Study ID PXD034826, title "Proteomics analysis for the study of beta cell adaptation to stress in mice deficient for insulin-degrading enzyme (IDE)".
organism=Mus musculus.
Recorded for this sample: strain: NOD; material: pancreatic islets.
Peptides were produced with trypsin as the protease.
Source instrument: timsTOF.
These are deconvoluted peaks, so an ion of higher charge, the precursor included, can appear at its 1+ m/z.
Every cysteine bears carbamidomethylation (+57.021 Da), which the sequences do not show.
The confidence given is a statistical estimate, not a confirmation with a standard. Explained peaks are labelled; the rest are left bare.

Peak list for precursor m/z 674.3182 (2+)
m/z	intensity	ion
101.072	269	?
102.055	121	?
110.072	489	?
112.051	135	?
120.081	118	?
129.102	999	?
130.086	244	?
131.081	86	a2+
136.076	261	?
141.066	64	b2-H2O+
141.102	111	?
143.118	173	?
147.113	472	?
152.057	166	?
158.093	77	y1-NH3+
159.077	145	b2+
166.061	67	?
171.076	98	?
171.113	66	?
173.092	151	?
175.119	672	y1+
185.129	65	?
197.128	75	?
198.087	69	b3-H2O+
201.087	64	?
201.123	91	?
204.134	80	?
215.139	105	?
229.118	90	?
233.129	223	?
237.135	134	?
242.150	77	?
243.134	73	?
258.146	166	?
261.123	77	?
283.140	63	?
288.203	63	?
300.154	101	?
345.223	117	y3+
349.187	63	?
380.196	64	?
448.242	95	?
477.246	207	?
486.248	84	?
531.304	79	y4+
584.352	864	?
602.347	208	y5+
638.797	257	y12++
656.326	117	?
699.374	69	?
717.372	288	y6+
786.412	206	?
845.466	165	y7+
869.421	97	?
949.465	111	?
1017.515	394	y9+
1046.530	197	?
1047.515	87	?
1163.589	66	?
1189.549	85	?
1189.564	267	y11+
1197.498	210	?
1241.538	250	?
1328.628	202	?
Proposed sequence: ASGDGDKDAWAVR
Match probability: 99%
Other possibilities: none
Calculated mass: 1346.6215 Da
Precursor error: +0.3 ppm
Peptide ends: one end was not made by the enzyme